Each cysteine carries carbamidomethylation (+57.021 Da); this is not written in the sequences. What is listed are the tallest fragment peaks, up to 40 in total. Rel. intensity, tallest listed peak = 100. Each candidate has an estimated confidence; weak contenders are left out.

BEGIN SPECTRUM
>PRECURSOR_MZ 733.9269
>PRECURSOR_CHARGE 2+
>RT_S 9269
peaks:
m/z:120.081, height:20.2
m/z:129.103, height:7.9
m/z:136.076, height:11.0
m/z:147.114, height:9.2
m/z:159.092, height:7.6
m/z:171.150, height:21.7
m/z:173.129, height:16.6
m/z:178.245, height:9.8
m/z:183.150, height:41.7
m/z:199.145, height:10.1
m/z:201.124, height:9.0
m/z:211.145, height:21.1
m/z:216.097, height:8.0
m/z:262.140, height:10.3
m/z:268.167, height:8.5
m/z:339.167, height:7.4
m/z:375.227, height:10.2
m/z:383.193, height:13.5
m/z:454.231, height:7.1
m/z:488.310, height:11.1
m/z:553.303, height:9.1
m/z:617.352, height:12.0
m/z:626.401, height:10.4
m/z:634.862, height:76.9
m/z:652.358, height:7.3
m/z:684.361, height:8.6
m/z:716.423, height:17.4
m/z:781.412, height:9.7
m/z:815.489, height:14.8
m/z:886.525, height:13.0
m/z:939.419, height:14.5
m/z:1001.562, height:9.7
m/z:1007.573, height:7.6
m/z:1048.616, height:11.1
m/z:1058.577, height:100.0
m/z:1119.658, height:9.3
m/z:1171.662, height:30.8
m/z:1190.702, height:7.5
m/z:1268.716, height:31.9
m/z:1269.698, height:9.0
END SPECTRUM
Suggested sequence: VVPLGDAVVELLDK
Estimated confidence: 99%
PTMs: none; Elemental formula: C67H115N15O21; Theoretical neutral mass: 1465.8392 Da; Precursor mass error: +0.0 ppm; Cleavages seen: 12 of 13; Measured neutral mass: 1465.839 Da; Residues whose order the peaks leave open: none
Fragment assignments:
147.114,y(1)
262.140,y(2)
375.227,y(3)
488.310,y(4)
617.352,y(5)
716.423,y(6)
815.489,y(7)
886.525,y(8)
1001.562,y(9)
1058.577,y(10)
1171.662,y(11)
1268.716,y(12)
634.862,y(12)^2
199.145,b(2)
129.103,y(1)-18
171.150,a(2)
183.150,internal PL-28
211.145,internal PL
268.167,internal PLG
383.193,internal PLGD
454.231,internal PLGDA
553.303,internal PLGDAV

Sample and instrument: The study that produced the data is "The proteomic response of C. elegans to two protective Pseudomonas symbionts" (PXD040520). Species sampled: Caenorhabditis elegans. Sample details: material: whole body; genotype: wild type; treatment: Pseudomonas lurida MYb11; time: 12 h post L4 (young adult); medium: peptone-free medium plates. Proteins were digested with trypsin. The peptide ions were fragmented by HCD; the mass spectrometer was Orbitrap Fusion Lumos.